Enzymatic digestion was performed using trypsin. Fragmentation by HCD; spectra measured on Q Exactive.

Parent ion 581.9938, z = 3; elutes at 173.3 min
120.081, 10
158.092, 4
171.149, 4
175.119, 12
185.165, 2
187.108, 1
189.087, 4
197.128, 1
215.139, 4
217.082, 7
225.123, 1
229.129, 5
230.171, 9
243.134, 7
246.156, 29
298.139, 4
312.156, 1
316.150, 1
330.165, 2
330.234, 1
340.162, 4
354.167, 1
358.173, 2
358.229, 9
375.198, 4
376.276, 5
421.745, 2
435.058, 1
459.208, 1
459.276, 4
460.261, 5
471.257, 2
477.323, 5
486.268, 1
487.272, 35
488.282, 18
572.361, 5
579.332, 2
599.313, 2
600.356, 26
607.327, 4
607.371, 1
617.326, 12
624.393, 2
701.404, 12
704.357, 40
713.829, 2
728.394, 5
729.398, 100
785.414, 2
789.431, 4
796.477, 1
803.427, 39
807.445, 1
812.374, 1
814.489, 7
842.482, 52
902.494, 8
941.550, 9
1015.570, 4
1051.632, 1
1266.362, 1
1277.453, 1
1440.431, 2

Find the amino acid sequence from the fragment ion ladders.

For precursor m/z 581.9938 and charge 3+: neutral mass 1742.960 Da.

Stepping through the y ions from the C-terminus, beginning from water plus a proton (19.018):
y1 175.119: +156.101 = R
y2 246.156: +71.037 = A
y3 375.198: +129.042 = E
y4 488.282: +113.084 = L/I
y5 617.326: +129.044 = E
y6 704.357: +87.031 = S
y7 803.427: +99.070 = V
y8 902.494: +99.067 = V
y9 1015.570: +113.076 = L/I
From the final y ion to the full peptide (MH+): 728.40 = an open gap

From a start of one proton (1.007), the b ions read from the N-terminal end:
b1 358.229: +357.222 = Q with the terminal +229.16
b2 487.272: +129.043 = E
b3 600.356: +113.084 = L/I
b4 729.398: +129.042 = E
b5 842.482: +113.084 = L/I
b6 941.550: +99.068 = V

The matched sequence, (tmt)-QELELVVSELEAR, has a theoretical mass of 1742.962 Da. These steps cannot tell L from I.

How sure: 99%
Fragment ions:
158.092 → y1-NH3
175.119 → y1
187.108 → int. VS
189.087 → int. SE-CO
215.139 → int. EL-CO
217.082 → int. SE
225.123 → int. EL-H2O
229.129 → y2-NH3
230.171 → cleaved tag
243.134 → int. EL
246.156 → y2
298.139 → int. VSE-H2O
312.156 → int. SEL-H2O
316.150 → int. VSE
330.165 → int. SEL
330.234 → a1
358.173 → y3-NH3
358.229 → b1
375.198 → y3
459.208 → int. SELE
459.276 → a2
471.257 → y4-NH3
487.272 → b2
488.282 → y4
572.361 → a3
599.313 → y5-H2O
600.356 → b3
617.326 → y5
701.404 → a4
704.357 → y6
729.398 → b4
785.414 → y7-H2O
803.427 → y7
814.489 → a5
842.482 → b5
902.494 → y8
941.550 → b6
1015.570 → y9